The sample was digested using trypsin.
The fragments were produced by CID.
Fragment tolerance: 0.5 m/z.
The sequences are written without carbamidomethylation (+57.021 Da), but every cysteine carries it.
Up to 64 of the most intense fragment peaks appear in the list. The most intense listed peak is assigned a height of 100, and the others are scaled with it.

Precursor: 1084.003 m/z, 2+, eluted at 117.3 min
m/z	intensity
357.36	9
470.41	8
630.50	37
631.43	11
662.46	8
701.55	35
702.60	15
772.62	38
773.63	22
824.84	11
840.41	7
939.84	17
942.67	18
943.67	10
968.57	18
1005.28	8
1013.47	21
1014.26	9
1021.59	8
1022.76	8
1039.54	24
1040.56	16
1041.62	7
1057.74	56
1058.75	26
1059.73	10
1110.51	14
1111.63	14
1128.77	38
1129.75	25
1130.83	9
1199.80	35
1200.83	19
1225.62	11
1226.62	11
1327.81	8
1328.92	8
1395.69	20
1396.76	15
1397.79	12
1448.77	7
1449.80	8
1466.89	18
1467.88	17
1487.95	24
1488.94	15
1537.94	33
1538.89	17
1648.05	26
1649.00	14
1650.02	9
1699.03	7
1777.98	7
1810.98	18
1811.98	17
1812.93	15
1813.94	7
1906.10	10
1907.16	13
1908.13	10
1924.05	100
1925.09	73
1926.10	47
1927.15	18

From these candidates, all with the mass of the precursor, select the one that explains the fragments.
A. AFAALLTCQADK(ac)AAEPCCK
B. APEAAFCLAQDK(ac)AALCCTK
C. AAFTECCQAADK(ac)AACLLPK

C

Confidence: high
Fragment assignments: {"y3": 357.36, "y4": 470.41, "y5": 630.50, "y5 M+1": 631.43, "b6-H2O": 662.46, "y6": 701.55, "y6 M+1": 702.60, "y7": 772.62, "y7 M+1": 773.63, "y14++": 824.84, "b7": 840.41, "y16++": 939.84, "y8": 942.67, "y8 M+1": 943.67, "b8": 968.57, "b9-H2O": 1021.59, "b9": 1039.54, "b9 M+1": 1040.56, "y9": 1057.74, "y9 M+1": 1058.75, "b10": 1110.51, "y10": 1128.77, "y10 M+1": 1129.75, "y11": 1199.80, "y11 M+1": 1200.83, "b11": 1225.62, "b11 M+1": 1226.62, "y12": 1327.81, "y12 M+1": 1328.92, "b12": 1395.69, "b12 M+1": 1396.76, "b13-H2O": 1448.77, "b13-NH3": 1449.80, "b13": 1466.89, "b13 M+1": 1467.88, "y13": 1487.95, "y13 M+1": 1488.94, "b14": 1537.94, "b14 M+1": 1538.89, "y14": 1648.05, "y14 M+1": 1649.00, "b16": 1810.98, "b16 M+1": 1811.98, "b17": 1924.05, "b17 M+1": 1925.09}